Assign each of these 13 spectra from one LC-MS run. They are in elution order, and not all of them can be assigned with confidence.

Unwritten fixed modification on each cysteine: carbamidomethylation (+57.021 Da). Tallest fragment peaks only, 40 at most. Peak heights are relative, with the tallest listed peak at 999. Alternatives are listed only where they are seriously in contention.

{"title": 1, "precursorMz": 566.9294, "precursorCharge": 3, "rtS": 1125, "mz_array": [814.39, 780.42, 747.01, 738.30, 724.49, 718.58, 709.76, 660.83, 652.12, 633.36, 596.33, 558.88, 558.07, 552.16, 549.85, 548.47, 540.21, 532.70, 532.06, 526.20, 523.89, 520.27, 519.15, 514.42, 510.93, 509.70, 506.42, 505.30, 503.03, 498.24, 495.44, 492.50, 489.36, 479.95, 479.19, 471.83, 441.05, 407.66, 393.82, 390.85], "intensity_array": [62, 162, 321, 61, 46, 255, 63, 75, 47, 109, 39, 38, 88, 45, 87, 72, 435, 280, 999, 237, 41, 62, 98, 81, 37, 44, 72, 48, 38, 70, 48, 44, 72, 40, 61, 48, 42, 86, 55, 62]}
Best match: unassigned

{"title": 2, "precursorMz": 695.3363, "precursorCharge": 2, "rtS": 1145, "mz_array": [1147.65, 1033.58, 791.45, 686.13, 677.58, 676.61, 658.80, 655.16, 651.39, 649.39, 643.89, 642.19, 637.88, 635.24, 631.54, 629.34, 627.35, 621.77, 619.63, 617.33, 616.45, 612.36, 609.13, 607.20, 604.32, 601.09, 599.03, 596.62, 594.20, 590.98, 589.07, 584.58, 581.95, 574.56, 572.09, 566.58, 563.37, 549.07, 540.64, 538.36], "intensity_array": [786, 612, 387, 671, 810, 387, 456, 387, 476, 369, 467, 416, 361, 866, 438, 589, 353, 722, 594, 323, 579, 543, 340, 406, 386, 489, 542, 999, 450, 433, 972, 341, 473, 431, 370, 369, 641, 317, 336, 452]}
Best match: NQNGGQSCIAGKR
How sure: 70%
Other candidates: -
Labelled peaks: 791.45 (y7), 1033.58 (y10), 1147.65 (y11)

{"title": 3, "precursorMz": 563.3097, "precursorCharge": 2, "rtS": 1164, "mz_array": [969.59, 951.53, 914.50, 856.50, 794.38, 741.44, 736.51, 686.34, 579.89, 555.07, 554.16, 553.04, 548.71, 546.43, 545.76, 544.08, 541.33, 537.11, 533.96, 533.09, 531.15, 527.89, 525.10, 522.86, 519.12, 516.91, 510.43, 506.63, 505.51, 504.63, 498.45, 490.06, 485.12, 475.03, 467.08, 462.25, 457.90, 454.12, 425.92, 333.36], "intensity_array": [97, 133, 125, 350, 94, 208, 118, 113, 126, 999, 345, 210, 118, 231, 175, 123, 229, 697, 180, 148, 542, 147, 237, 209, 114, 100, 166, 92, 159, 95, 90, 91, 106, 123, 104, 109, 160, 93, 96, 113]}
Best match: LRDSGHIATR
How sure: 75%
Other candidates: -
Labelled peaks: 454.12 (b4-H2O), 554.16 (precursor-H2O++), 741.44 (y7), 856.50 (y8), 951.53 (b9)

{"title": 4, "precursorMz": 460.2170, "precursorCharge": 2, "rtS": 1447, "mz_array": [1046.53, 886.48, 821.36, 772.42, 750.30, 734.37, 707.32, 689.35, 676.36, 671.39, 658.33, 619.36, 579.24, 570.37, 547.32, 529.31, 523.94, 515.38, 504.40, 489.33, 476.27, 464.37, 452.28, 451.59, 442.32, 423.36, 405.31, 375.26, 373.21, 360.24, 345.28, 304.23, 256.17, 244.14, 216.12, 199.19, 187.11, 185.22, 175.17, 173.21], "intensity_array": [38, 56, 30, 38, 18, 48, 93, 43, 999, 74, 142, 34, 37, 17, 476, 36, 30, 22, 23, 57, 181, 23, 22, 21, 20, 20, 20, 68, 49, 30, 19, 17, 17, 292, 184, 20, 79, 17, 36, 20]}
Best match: GWEATAER
How sure: 98%
Other candidates: -
Mass error: -0.1 ppm
Labelled peaks: 175.17 (y1), 216.12 (a2), 244.14 (b2), 304.23 (y2), 345.28 (a3), 373.21 (b3), 375.26 (y3), 476.27 (y4), 529.31 (y5-H2O), 547.32 (y5), 658.33 (y6-H2O), 676.36 (y6)

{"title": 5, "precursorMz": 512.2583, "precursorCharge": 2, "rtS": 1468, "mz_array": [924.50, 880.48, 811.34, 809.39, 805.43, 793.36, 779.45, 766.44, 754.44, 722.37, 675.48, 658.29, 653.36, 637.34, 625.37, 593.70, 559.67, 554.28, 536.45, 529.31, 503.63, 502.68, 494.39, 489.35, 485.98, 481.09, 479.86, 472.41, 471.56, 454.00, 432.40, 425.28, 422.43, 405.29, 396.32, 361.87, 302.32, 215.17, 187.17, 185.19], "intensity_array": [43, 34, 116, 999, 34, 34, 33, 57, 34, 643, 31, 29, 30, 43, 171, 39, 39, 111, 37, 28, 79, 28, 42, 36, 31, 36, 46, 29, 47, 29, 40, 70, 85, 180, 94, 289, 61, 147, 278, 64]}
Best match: TLSPAESYR
How sure: 95%
Other candidates: -
Mass error: -1.2 ppm
Labelled peaks: 187.17 (a2), 215.17 (b2), 302.32 (b3), 361.87 (y6++), 396.32 (y7-H2O++), 405.29 (y7++), 425.28 (y3), 554.28 (y4), 625.37 (y5), 722.37 (y6), 809.39 (y7)

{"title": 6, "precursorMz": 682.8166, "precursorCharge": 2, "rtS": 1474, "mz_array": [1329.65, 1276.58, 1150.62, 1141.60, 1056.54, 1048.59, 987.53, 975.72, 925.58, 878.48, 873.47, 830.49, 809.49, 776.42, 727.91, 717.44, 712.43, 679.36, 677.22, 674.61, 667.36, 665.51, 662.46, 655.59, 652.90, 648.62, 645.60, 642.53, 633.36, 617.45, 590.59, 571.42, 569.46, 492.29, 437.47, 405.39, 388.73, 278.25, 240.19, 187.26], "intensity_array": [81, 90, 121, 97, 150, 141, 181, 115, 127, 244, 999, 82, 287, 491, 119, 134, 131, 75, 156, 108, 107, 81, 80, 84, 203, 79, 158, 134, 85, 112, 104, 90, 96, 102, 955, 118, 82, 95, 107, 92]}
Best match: VDYNPPGGM(ox)GVSR
How sure: 98%
Other candidates: -
Mass error: -0.3 ppm
Labelled peaks: 187.26 (a2), 388.73 (y8++), 437.47 (y9++), 492.29 (b4), 571.42 (b5-H2O), 633.36 (y12++), 662.46 (y7-NH3), 679.36 (y7), 776.42 (y8), 873.47 (y9), 987.53 (y10), 1150.62 (y11)

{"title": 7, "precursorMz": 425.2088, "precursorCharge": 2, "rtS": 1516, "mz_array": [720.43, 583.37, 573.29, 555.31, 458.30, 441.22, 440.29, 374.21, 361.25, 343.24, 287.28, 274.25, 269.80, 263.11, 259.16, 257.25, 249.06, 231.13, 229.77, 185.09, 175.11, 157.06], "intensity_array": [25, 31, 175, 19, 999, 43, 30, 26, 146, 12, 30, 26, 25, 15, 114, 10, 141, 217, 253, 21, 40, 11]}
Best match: EFDPSVR
How sure: 99%
Other candidates: -
Mass error: +0.3 ppm
Labelled peaks: 175.11 (y1), 229.77 (y4++), 249.06 (a2), 259.16 (b2-H2O), 274.25 (y2), 287.28 (y5++), 343.24 (y3-H2O), 361.25 (y3), 374.21 (b3-H2O), 440.29 (y4-H2O), 441.22 (y4-NH3), 458.30 (y4), 555.31 (y5-H2O), 573.29 (y5), 720.43 (y6)

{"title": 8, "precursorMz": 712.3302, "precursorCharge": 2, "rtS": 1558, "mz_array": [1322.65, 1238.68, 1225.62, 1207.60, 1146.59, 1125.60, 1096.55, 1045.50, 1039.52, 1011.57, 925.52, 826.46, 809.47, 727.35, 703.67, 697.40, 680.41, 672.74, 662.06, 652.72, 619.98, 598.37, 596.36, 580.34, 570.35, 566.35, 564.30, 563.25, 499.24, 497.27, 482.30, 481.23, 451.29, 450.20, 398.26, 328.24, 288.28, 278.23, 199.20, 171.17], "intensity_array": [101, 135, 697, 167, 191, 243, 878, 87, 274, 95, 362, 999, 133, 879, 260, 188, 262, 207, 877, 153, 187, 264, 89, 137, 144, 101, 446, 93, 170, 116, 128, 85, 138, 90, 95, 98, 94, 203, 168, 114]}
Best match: TPDGNVIYGNDMK
How sure: 70%
Other candidates: TPDGNIVYGNDMK (prob. 15%)
Labelled peaks for the first candidate: 171.17 (a2), 199.20 (b2), 278.23 (y2), 564.30 (y5), 566.35 (b6-H2O), 662.06 (y12++), 680.41 (b7-NH3), 697.40 (b7), 703.67 (precursor-H2O++), 727.35 (y6), 1146.59 (b11), 1207.60 (y11-H2O), 1225.62 (y11), 1322.65 (y12)

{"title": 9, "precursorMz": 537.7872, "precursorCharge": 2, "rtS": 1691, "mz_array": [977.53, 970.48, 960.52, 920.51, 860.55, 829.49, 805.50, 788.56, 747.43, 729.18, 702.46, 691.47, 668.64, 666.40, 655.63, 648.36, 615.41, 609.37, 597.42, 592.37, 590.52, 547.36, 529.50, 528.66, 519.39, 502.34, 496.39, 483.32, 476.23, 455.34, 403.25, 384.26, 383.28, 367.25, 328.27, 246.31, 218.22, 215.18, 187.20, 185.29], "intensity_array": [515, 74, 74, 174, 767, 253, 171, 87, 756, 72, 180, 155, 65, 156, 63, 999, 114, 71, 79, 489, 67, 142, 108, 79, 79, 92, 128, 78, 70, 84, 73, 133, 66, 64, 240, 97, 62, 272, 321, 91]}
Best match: DVLVTADDVK
How sure: 98%
Other candidates: -
Mass error: -0.6 ppm
Labelled peaks: 187.20 (a2), 215.18 (b2), 246.31 (y2), 328.27 (b3), 476.23 (y4), 547.36 (y5), 648.36 (y6), 747.43 (y7), 829.49 (b8), 860.55 (y8)

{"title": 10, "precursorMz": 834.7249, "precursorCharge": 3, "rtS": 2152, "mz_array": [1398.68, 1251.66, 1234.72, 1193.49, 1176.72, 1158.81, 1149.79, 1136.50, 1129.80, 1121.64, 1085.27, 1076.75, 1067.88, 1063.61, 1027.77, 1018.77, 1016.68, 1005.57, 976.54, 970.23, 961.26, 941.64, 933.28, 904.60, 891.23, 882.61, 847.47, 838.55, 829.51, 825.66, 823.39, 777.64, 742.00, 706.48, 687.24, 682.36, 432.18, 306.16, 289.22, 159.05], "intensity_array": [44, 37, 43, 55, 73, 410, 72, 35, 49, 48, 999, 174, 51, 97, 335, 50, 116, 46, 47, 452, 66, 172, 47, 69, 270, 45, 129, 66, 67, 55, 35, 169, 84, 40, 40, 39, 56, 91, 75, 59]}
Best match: WFDDGTLNAAANCIDRHLEQR
How sure: 99%
Other candidates: -
Mass error: +0.9 ppm
Labelled peaks: 306.16 (a2), 432.18 (y3), 682.36 (y5), 706.48 (y11++), 742.00 (y12++), 777.64 (y13++), 838.55 (y6), 891.23 (y15++), 941.64 (y16++), 970.23 (y17++), 1027.77 (y18++), 1085.27 (y19++), 1158.81 (y20++)

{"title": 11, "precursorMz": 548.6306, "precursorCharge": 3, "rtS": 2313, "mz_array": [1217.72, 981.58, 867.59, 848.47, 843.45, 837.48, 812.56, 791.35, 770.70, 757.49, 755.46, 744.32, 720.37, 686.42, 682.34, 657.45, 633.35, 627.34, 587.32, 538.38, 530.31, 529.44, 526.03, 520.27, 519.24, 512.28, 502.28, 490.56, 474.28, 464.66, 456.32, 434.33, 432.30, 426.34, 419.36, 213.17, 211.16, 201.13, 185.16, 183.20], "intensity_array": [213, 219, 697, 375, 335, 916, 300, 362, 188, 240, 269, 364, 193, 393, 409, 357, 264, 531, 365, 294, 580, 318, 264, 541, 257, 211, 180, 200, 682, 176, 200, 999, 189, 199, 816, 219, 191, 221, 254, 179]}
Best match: unassigned

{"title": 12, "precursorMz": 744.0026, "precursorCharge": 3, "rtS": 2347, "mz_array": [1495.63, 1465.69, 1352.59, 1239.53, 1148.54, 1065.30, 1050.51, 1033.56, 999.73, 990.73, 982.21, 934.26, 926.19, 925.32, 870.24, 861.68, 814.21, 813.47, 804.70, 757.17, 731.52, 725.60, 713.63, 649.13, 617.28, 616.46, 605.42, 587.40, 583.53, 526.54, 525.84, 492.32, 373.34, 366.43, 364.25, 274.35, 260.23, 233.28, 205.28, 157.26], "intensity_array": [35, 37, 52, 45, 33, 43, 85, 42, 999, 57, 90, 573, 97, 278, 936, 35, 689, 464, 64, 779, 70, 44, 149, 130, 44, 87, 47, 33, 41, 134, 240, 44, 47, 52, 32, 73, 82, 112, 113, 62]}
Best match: TMMQLLSEMDGFDDRGEVR
How sure: 98%
Other candidates: -
Mass error: -0.2 ppm
Labelled peaks: 157.26 (y1-H2O), 205.28 (a2), 233.28 (b2), 274.35 (y2), 364.25 (b3), 366.43 (y6++), 492.32 (b4), 525.84 (y9++), 583.53 (y10++), 587.40 (b5-H2O), 605.42 (b5), 616.46 (y5), 617.28 (y5 13C), 649.13 (y11++), 713.63 (y12++), 731.52 (y6), 757.17 (y13++), 804.70 (y14-H2O++), 813.47 (y14++), 870.24 (y15++), 925.32 (y16-H2O++), 934.26 (y16++), 990.73 (y17-H2O++), 999.73 (y17++), 1033.56 (y9-NH3), 1050.51 (y9), 1065.30 (y18++), 1148.54 (y10-NH3), 1495.63 (y13-NH3)

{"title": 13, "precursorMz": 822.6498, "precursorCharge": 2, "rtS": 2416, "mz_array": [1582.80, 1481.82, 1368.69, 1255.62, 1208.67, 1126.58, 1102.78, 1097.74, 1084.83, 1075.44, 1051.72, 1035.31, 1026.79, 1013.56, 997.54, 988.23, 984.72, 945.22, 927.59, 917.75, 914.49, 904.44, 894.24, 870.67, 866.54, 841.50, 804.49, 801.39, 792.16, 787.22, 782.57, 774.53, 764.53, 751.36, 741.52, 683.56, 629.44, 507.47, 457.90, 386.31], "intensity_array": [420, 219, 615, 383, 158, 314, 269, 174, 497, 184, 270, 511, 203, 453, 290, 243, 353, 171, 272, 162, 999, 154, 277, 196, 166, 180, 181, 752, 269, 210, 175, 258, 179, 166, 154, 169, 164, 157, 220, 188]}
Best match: not identified

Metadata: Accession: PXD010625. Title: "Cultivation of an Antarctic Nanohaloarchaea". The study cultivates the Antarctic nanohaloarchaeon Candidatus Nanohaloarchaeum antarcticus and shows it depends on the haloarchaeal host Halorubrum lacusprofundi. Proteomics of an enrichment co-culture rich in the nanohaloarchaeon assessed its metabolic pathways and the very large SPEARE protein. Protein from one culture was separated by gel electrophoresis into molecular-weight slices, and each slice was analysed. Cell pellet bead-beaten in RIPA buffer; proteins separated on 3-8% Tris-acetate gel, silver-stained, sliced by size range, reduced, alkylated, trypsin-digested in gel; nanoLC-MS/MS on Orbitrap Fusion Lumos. Sample conditions: run type: fraction series; organism: Candidatus Nanohaloarchaeum antarcticus with Halorubrum lacusprofundi (enrichment co-culture); material: cells (whole cell protein extract); extract: SDS-PAGE gel slice, in-gel trypsin digest; fraction: gel slice 52-95 kDa. The sample was digested using trypsin. Measurements were performed with Orbitrap Fusion Lumos as the instrument. The fragment scans are low resolution (about ±0.5 m/z).